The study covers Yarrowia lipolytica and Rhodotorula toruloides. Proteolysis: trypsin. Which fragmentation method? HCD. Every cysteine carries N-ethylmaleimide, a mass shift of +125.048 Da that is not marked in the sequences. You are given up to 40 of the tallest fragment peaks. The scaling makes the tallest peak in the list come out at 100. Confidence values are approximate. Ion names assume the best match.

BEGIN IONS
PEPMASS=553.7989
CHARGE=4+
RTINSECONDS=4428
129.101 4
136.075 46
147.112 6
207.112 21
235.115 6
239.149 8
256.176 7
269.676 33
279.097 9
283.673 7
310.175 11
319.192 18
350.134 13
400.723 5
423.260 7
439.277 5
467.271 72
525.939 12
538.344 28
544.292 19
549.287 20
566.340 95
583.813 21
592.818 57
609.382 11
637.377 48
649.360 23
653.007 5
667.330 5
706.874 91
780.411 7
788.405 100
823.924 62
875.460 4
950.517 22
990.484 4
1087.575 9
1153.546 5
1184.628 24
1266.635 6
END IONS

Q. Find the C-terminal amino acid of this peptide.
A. Lysine, symbol K.

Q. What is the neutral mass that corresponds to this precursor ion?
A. 2211.166 Da, the result of (m/z minus 1.00728) times 4.

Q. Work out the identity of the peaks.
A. y1 (147.112) | y2 (310.175) | y3 (423.260) | y5 (667.330) | y6 (780.411) | y8 (950.517) | y9 (1087.575) | y9^2 (544.292) | y10 (1184.628) | y10^2 (592.818) | y11^2 (649.360) | y12^2 (706.874) | y13^2 (788.405) | y13^3 (525.939) | y14^2 (823.924) | y18^3 (653.007) | b2 (256.176) | b5 (467.271) | b6 (566.340) | b6^2 (283.673) | b7 (637.377) | b7^2 (319.192) | b8^2 (400.723) | y1-H2O (129.101) | y10-H2O^2 (583.813) | b2-NH3 (239.149) | a5 (439.277) | a6 (538.344) | a7 (609.382) | internal YD (279.097) | internal AYD (350.134) | immonium Y (136.075)

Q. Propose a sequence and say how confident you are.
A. VRPGGVAYDLPHGLLEDIYK
ID confidence: firm, 99%

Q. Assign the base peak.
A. At m/z 788.405: y13^2, corresponding to the last 13 residues (YDLPHGLLEDIYK), charge 2+.